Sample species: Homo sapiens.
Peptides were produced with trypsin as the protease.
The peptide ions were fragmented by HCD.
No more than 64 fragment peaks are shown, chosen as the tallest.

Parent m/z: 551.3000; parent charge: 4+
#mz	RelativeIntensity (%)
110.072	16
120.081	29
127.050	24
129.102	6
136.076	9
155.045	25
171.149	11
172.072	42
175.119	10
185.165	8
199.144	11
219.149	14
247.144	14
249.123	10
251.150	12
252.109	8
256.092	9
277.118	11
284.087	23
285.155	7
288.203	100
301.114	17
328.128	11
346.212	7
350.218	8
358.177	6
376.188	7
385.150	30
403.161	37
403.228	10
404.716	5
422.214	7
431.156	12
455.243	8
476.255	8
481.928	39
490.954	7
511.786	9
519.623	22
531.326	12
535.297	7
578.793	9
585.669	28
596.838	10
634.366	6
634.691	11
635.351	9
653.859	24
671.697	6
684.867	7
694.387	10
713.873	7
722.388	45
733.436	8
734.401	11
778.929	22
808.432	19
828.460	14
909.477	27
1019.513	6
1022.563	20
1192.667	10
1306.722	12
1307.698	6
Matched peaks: 110.072 [immonium H], 120.081 [immonium F], 136.076 [immonium Y], 155.045 [b2-NH3], 171.149 [int(VV-CO)], 172.072 [b2], 175.119 [y1], 199.144 [int(VV)], 219.149 [int(FV-CO)], 247.144 [int(FV)], 249.123 [int(EF-CO)], 251.150 [int(IH)], 252.109 [int(HN)], 277.118 [int(EF)], 284.087 [b3-NH3], 285.155 [int(NGI)], 288.203 [y2], 301.114 [b3], 346.212 [int(FVV)], 350.218 [int(VIH)], 358.177 [int(EFV-H2O)], 376.188 [int(EFV)], 403.228 [y3], 404.716 [y6++], 422.214 [int(IHNG)], 431.156 [b4-NH3], 455.243 [y7++], 481.928 [y12+++], 511.786 [y8++], 519.623 [y13+++], 531.326 [y4], 585.669 [y15+++], 596.838 [y10++], 634.691 [y16+++], 653.859 [y11++], 694.387 [y5], 713.873 [y12-NH3++], 722.388 [y12++], 778.929 [y13++], 808.432 [y6], 828.460 [y14++], 909.477 [y7], 1022.563 [y8], 1192.667 [y10], 1306.722 [y11]
Candidates:
1. GNEFVVIHNGIITNYKDLR	90%
Modifications: none; Theoretical neutral mass: 2201.1593 Da; Source protein: Glutamine--fructose-6-phosphate aminotransferase [isomerizing] 2 (GFPT2, O94808); Protein positions: 112-130; Protein's organism: Homo sapiens; Observed mass: 2201.171 Da; Order taken from the database: G1-N2, G10-I11